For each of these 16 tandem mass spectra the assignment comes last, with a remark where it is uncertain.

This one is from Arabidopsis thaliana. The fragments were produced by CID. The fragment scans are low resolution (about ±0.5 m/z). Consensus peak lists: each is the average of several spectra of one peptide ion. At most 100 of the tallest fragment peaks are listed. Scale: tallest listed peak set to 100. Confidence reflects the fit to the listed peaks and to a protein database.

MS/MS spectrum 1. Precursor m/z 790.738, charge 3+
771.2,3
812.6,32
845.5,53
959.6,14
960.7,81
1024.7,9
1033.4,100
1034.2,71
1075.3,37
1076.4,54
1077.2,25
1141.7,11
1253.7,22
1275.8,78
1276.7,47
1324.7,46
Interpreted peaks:
- 812.6: y4
- 1253.7: b8
- 1324.7: b9 +A
- 845.5: b12²⁺ +YAM
- 960.7: b14²⁺ +ET
- 959.6: b6-H2O
- 771.2: b11-H2O²⁺
Peptide call: (itraq8)-ELEDADYLAYAMETK(itraq8), weak, 60%

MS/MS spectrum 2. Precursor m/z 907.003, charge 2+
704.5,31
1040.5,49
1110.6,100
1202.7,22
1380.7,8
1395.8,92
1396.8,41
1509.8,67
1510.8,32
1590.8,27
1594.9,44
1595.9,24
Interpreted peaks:
- 1110.6: y7
- 1395.8: y10 +GID
- 1202.7: b9
- 1396.8: y10 isotope
Peptide call: (itraq8)-LGIDLEEGAC(cam)K(itraq8), strong, 90%

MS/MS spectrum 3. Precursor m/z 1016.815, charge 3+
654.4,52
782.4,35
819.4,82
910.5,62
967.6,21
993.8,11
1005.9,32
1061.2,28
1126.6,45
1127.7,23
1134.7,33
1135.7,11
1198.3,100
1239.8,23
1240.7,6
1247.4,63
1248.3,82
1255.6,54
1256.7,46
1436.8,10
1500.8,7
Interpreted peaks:
- 654.4: y6
- 782.4: y7 +Q
- 910.5: y9 +GA
- 1126.6: y11 +DT
- 1255.6: y12 +E
- 819.4: b4
- 1198.3: b19²⁺
- 1247.4: b20²⁺ +V
- 1061.2: b16-H2O²⁺
- 1127.7: y11 isotope
- 1256.7: y12 isotope
Peptide call: (itraq8)-ENRDEEETGANEDEDTGAQVAPIVR, strong, 90%

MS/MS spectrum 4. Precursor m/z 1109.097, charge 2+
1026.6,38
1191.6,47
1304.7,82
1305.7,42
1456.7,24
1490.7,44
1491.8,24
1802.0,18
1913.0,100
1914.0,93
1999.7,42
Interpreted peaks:
- 1026.6: y6
- 1191.6: b9
- 1304.7: b10 +L
- 1490.7: b12 +GE
- 1305.7: b10 isotope
- 1491.8: b12 isotope
Peptide call: (itraq8)-ISQEVSGDALGEEFK(itraq8), very weak, 30% / (itraq8)-LSQEVSGDALGEEFK(itraq8), very weak, 30%
Mass alone cannot separate the I and L versions.

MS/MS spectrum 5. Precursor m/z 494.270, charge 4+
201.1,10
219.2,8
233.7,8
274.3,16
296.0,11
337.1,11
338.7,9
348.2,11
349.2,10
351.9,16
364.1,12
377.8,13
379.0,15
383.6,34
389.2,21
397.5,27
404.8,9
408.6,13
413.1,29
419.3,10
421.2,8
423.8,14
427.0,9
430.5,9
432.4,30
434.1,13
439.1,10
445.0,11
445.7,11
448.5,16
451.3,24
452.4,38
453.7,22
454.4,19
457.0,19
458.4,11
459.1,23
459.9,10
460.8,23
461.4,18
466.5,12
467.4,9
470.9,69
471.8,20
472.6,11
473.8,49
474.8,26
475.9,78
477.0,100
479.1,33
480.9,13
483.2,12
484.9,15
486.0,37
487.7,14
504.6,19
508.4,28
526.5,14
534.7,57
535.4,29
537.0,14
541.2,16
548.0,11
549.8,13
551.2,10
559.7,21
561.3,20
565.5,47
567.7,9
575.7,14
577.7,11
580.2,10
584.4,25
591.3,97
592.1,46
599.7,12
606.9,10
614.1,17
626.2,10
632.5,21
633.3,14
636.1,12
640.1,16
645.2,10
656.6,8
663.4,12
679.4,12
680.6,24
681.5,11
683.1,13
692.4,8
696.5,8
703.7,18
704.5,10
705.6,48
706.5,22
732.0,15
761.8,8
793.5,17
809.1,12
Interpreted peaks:
- 274.3: y2 +VR
- 534.7: y9²⁺
- 591.3: y10²⁺ +L
- 705.6: y12²⁺ +DI
- 452.4: b1 +(itraq8)-F
- 565.5: b2 +L
- 680.6: b3 +D
- 470.9: y8²⁺ or y12³⁺
- 793.5: b4 or b11²⁺
- 681.5: b3 isotope
Peptide call: (itraq8)-FLDILQDLHGEDVR, very strong, 99%

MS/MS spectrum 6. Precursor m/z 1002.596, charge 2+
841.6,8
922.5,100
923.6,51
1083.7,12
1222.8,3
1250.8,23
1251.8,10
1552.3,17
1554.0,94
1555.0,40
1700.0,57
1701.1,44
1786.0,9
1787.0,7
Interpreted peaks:
- 922.5: y9
- 1250.8: b6
- 1222.8: a6
- 923.6: y9 isotope
- 1251.8: b6 isotope
Peptide call: (itraq8)-FPTK(itraq8)PAPPSQAVR, weak, 60%

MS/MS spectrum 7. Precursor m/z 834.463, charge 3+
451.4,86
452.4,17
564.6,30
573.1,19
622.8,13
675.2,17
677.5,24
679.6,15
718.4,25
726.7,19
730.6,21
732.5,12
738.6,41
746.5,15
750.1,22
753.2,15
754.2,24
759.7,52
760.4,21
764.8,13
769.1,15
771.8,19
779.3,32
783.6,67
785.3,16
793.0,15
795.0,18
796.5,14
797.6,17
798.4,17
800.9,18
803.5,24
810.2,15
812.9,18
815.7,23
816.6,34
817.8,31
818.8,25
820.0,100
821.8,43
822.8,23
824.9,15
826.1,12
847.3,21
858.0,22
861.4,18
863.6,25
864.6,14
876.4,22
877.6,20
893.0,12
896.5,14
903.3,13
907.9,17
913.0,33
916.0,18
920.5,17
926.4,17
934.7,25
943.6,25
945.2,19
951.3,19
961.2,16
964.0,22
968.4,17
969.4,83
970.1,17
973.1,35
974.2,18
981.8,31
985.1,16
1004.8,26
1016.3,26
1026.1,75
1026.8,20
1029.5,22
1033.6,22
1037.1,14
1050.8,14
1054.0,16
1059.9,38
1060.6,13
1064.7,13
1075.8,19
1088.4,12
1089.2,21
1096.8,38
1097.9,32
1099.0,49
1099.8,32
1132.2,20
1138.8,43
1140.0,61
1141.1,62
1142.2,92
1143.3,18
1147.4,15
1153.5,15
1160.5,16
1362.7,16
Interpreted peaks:
- 451.4: y1 +K(itraq8)
- 564.6: y2 +L
- 863.6: y5 +GEL
- 1026.8: y6 +Y
- 1140.0: y7 +L
- 985.1: y14²⁺
- 746.5: b4
- 1033.6: b6 +TW
- 1362.7: b9 +DVD
- 738.6: b10²⁺ +L
- 820.0: b11²⁺ +Y
- 913.0: b13²⁺ +GE
- 969.4: b14²⁺ +L
- 1026.1: b15²⁺ +L
- 677.5: y3 or y9²⁺
- 452.4: y1 isotope
- 864.6: y5 isotope
Peptide call: (itraq8)-DLNVTWDVDLYGELLK(itraq8), strong, 90%

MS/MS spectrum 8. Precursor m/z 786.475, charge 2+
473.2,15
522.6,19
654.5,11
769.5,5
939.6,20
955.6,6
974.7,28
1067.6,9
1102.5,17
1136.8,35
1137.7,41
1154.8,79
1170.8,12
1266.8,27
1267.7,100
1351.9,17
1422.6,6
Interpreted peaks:
- 939.6: y9
- 1154.8: y11 +QS
- 974.7: b6
- 1102.5: b8 +AG
- 1137.7: y11-NH3
Peptide call: (itraq8)-IQSVIEAGVVPR, strong, 90%

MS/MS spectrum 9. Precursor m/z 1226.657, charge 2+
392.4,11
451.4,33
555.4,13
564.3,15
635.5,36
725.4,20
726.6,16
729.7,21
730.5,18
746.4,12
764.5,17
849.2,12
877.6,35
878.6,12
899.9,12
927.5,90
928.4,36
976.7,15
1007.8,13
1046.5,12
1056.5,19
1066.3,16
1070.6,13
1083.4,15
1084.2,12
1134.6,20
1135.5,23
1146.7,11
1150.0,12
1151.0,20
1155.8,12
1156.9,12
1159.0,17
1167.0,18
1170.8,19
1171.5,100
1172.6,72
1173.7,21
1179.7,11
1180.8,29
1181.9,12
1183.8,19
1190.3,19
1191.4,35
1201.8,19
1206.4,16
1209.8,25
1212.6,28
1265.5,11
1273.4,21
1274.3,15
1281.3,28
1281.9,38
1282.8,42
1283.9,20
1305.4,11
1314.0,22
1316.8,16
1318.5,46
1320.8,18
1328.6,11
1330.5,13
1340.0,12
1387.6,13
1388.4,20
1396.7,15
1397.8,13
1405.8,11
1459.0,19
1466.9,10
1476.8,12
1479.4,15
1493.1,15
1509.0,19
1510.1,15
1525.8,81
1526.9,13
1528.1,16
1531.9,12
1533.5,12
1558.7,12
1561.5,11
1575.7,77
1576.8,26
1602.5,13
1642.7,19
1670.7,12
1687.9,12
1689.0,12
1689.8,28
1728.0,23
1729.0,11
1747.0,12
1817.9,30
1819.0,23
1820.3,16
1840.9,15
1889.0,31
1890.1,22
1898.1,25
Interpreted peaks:
- 451.4: y1 +K(itraq8)
- 635.5: y3 +AL
- 764.5: y4 +E
- 877.6: y5 +I
- 976.7: y6 +V
- 1281.9: y9 +FSA
- 1396.7: y10 +D
- 1525.8: y11 +E
- 1728.0: y13 +SD
- 1898.1: y15 +GL
- 392.4: b1 +(itraq8)-S
- 555.4: b2 +Y
- 725.4: b4 +GL
- 927.5: b6 +SD
- 1056.5: b7 +E
- 1171.5: b8 +D
- 1318.5: b9 +F
- 1405.8: b10 +S
- 1476.8: b11 +A
- 1575.7: b12 +V
- 1817.9: b14 +IE
- 1889.0: b15 +A
- 1387.6: b10-H2O
- 878.6: y5 isotope
- 928.4: b6 isotope
- 1172.6: b8 isotope
- 1397.8: y10 isotope
- 1526.9: y11 isotope
- 1576.8: b12 isotope
- 1729.0: y13 isotope
- 1819.0: b14 isotope
- 1890.1: b15 isotope
Peptide call: (itraq8)-SYGLSDEDFSAVIEALK(itraq8), very strong, 99%

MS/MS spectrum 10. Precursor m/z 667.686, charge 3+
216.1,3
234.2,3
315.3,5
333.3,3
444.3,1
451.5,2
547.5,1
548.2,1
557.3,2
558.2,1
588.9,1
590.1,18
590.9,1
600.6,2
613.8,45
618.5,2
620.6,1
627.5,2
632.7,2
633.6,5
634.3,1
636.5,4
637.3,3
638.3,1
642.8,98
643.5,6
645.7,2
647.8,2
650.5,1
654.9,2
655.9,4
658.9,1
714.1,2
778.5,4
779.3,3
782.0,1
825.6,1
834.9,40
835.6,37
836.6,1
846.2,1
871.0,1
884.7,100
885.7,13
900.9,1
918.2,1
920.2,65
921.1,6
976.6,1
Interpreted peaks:
- 234.2: y3 +ASG
- 333.3: y4 +V
- 645.7: b10²⁺
- 834.9: b13²⁺ +HEI
- 884.7: b14²⁺ +V
- 920.2: b15²⁺ +A
- 216.1: y3-H2O
- 315.3: y4-H2O
- 557.3: y6-H2O
- 636.5: b10-H2O²⁺
Peptide call: (itraq8)-AEDVSVAEAIHEIVASG, very strong, 99%

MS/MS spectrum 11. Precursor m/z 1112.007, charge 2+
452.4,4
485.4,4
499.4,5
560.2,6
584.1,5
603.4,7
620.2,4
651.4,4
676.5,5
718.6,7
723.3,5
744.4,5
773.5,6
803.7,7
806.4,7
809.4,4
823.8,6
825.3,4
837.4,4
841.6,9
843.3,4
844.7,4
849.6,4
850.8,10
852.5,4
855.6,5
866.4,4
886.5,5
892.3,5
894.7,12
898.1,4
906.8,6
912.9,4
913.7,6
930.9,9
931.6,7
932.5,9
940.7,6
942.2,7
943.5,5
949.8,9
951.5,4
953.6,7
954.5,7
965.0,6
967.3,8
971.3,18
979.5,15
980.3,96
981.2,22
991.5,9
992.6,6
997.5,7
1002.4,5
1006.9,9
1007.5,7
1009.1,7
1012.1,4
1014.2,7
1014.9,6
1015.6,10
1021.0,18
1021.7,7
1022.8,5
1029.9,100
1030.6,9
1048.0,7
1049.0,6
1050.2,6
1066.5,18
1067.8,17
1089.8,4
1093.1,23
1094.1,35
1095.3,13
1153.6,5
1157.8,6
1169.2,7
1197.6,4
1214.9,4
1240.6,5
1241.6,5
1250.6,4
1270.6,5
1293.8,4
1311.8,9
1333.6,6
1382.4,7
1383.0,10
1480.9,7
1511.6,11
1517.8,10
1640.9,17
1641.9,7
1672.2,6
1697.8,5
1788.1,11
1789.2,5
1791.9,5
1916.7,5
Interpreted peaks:
- 841.6: y7
- 1157.8: y11
- 1270.6: y12 +L
- 953.6: b6
- 1066.5: b7 +L
- 1153.6: b8 +S
- 1240.6: b9 +S
- 1311.8: b10 +A
- 1383.0: b11 +A
- 1511.6: b12 +E
- 1640.9: b13 +E
- 1697.8: b14 +G
- 1293.8: b10-H2O
- 1641.9: b13 isotope
Peptide call: (itraq8)-EM(ox)EDGALSSAAEEGNFVF, strong, 90%

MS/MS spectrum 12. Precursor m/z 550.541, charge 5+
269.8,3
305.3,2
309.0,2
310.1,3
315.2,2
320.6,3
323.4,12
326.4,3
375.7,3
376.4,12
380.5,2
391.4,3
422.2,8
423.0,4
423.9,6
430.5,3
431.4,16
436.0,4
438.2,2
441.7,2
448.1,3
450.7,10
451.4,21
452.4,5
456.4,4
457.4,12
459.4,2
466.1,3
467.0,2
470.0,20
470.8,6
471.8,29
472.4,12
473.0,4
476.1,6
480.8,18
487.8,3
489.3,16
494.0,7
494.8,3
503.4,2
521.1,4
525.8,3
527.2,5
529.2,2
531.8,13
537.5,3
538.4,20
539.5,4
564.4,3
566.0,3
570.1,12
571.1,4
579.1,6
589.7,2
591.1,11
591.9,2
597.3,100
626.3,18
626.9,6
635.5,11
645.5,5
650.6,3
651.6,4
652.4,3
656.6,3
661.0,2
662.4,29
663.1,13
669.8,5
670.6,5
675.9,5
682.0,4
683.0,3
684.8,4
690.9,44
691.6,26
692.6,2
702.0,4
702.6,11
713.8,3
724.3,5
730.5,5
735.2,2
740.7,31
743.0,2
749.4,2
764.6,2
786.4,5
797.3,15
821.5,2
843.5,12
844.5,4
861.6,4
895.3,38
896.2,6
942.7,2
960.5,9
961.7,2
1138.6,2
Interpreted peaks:
- 451.4: y1 +K(itraq8)
- 538.4: y2 +S
- 651.6: y3 +L
- 764.6: y4 +L
- 662.4: y9²⁺
- 690.9: y10²⁺ +G
- 740.7: y11²⁺ +V
- 797.3: y12²⁺ +L
- 895.3: y14²⁺ +PV
- 376.4: b1 +(itraq8)-A
- 489.3: b2 +L
- 645.5: b4 +GV
- 323.4: b4²⁺
- 861.6: b6 +DT
- 431.4: b6²⁺
- 960.5: b7 +V
- 480.8: b7²⁺
- 635.5: b10²⁺ +PVL
- 843.5: b6-H2O
- 452.4: y1 isotope
- 539.5: y2 isotope
- 844.5: b6-H2O isotope
Peptide call: (itraq8)-ALGVDTVPVLVGPVSYLLLSK(itraq8), very strong, 99%

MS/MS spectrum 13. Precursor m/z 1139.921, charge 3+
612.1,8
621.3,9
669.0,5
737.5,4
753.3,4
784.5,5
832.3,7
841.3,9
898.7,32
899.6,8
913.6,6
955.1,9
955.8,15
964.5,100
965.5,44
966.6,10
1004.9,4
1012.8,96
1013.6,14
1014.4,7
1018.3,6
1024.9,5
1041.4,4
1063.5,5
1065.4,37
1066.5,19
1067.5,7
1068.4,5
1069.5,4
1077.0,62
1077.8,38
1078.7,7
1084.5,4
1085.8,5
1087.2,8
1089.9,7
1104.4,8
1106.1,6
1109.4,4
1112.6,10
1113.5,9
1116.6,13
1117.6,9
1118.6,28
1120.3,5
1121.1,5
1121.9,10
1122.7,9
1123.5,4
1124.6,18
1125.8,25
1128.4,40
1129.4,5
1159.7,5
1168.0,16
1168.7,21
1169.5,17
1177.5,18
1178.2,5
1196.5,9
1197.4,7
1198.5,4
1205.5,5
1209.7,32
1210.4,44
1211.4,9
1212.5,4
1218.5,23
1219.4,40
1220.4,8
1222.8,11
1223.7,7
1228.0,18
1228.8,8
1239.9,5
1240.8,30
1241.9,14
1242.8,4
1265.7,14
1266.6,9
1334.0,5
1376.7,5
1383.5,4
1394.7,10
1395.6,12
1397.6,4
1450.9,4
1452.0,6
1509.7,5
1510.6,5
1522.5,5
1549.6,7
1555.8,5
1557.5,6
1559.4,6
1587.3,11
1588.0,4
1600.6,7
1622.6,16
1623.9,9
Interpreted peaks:
- 753.3: y6
- 964.5: y8 +PN
- 1065.4: y9 +T
- 1265.7: y11 +LS
- 1394.7: y12 +E
- 1509.7: y13 +D
- 737.5: b1 +(itraq8)-K(itraq8)
- 1240.8: b6
- 621.3: b6²⁺
- 1450.9: b8 +PI
- 841.3: b10²⁺ +TE
- 898.7: b11²⁺ +D
- 955.1: b12²⁺ +L
- 1012.8: b13²⁺ +D
- 1077.0: b14²⁺ +E
- 1177.5: b16²⁺ +LS
- 1228.0: b17²⁺ +T
- 1522.5: b22²⁺
- 1587.3: b23²⁺ +E
- 1222.8: b6-H2O
- 1124.6: b5-NH3 or b15-H2O²⁺
- 1622.6: b24²⁺ or y14
- 965.5: y8 isotope
- 1066.5: y9 isotope
- 1241.9: b6 isotope
- 1266.6: y11 isotope
- 1510.6: y13 isotope
Peptide call: (itraq8)-K(itraq8)ETSSVPITEDLDELSTPNTYNEAR, very strong, 99%

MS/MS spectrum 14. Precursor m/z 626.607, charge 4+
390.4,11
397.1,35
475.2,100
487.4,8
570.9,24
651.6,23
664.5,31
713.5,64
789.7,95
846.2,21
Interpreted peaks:
- 475.2: y9³⁺
- 664.5: b3 +(itraq8)-VFL
- 651.6: y3 or y14³⁺
Peptide call: (itraq8)-VFLESSLPVIHYYEAK(itraq8), strong, 90%

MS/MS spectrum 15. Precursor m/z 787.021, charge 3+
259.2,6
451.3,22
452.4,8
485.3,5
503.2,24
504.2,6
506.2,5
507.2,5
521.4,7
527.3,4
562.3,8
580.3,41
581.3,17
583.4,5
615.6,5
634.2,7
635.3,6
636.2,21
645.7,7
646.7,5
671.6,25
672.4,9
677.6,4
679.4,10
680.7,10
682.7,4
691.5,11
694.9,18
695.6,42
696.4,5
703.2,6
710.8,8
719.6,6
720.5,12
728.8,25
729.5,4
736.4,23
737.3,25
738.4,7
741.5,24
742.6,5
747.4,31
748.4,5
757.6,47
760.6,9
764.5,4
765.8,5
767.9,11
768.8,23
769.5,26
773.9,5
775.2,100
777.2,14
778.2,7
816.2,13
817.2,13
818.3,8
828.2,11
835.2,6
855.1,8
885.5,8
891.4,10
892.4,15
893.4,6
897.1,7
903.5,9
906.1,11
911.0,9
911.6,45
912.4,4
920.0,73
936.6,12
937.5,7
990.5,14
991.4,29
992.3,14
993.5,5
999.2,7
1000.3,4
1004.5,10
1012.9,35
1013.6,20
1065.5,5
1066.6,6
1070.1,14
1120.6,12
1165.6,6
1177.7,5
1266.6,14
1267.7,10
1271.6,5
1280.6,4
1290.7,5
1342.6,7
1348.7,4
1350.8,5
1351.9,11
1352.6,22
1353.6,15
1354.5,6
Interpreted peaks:
- 521.4: y4
- 634.2: y5 +I
- 903.5: y8 +GPD
- 769.5: b3 +(itraq8)-WMF
- 1271.6: b7
- 1342.6: b8 +A
- 728.8: b9²⁺ +N
- 757.6: b10²⁺ +G
- 920.0: b13²⁺ +PDI
- 1012.9: b14²⁺ +W
- 1070.1: b15²⁺ +N
- 1120.6: b16²⁺ +T
- 503.2: y4-H2O
- 911.0: b13-H2O²⁺
- 741.5: a3
Peptide call: (itraq8)-WMFDEEEANGPDIWNTT, strong, 90%

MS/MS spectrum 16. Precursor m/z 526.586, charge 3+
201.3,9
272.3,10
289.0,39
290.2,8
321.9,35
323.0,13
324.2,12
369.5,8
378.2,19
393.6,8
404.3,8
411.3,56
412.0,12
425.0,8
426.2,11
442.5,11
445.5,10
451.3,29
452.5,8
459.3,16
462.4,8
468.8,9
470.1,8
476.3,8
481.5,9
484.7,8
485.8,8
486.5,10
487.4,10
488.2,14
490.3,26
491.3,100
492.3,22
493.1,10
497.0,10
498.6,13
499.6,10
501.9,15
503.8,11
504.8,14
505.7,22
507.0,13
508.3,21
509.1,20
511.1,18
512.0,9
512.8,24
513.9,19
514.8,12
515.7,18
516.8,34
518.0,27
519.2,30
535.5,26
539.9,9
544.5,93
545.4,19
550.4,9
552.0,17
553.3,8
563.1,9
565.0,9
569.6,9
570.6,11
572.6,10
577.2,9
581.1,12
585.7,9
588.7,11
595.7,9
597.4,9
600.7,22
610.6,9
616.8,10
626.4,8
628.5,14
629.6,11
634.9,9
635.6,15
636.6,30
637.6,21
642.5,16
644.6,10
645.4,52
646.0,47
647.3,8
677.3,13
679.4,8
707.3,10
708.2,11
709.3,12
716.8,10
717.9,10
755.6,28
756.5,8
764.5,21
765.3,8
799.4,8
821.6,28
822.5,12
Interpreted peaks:
- 289.0: y2 +NR
- 404.3: y3 +D
- 544.5: y8²⁺
- 491.3: b2 +(itraq8)-AD
- 645.4: b8²⁺
- 451.3: y7²⁺ or b5²⁺
- 677.3: b3 or y5
- 492.3: b2 isotope
Peptide call: (itraq8)-ADWHSC(cam)LDNR, very strong, 98%